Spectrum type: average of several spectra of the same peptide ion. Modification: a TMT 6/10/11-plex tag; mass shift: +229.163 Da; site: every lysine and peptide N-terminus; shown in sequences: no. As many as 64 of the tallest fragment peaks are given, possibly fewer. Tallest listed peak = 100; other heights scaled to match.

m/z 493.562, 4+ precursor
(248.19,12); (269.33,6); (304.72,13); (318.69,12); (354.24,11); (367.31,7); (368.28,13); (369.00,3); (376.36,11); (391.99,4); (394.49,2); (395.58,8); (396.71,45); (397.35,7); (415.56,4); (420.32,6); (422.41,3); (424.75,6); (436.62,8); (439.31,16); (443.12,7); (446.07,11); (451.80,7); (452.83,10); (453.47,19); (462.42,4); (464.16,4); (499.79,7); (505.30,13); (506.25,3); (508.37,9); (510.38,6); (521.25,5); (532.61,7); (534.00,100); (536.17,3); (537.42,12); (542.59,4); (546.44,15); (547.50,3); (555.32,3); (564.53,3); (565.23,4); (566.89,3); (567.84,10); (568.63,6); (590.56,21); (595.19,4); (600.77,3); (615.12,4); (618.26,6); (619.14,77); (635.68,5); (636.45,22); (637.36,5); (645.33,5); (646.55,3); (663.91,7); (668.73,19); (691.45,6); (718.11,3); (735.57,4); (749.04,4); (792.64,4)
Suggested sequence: HIGVVGLGGLGHVAVK, probability 0.99
Mods: only the fixed ones | Formula: C85[13C]8H157N23[15N]2O21 | Matched intensity: 61% | Backbone bonds with an ion: 9 of 15 | Order not fixed by the main ion series: I2-G3, G9-V13, A14-V15
Annotated peaks: 318.69 -> b4²⁺, 367.31 -> b1, 368.28 -> b5²⁺, 376.36 -> y1, 396.71 -> b6²⁺, 446.07 -> y12³⁺, 453.47 -> b7²⁺, 505.30 -> y8²⁺, 534.00 -> y9²⁺, 537.42 -> b3, 546.44 -> y3, 547.50 -> y3+i, 590.56 -> y10²⁺, 619.14 -> y11²⁺, 636.45 -> b4, 637.36 -> b4+i, 668.73 -> y12²⁺, 735.57 -> b5, 792.64 -> b6

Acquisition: The sample was obtained from Zea mays. Ions fragmented via CID. Low-resolution MS/MS; allow 0.5 m/z on fragment masses.